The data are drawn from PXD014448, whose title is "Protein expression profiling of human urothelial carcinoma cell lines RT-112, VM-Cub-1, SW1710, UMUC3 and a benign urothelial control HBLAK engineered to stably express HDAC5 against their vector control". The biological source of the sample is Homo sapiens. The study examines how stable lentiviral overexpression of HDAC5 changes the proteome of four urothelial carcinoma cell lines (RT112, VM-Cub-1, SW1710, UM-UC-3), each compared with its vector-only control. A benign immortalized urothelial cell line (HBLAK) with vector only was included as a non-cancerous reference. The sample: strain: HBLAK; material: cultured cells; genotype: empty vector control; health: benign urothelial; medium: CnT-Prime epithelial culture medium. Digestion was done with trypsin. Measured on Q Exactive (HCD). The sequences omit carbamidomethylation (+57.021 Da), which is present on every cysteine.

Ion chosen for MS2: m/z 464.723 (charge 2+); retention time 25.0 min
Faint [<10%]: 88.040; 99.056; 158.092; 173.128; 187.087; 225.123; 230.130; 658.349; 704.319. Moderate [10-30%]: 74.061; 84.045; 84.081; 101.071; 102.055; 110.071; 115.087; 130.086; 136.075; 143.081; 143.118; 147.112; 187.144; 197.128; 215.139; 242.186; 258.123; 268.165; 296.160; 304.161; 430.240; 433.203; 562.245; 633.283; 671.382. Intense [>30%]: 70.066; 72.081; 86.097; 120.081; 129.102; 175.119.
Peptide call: (pyro)-QLAAEEER [99%]
Molecular formula: C38H61N11O16; Calculated monoisotopic mass: 927.4298 Da; Share of listed intensity explained: 43%; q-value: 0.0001; From protein: Plectin (PLEC, Q15149); Residues: 2111-2118; Measured neutral mass: 927.431 Da
Peak identities: [(86.097, "immonium L/I"), (175.119, "y1"), (562.245, "y4"), (197.128, "a2"), (633.283, "y5"), (296.160, "b3"), (433.203, "y3"), (84.045, "a1"), (304.161, "y2"), (101.071, "immonium Q"), (102.055, "immonium E"), (268.165, "a3"), (704.319, "y6"), (225.123, "b2"), (158.092, "y1-NH3")]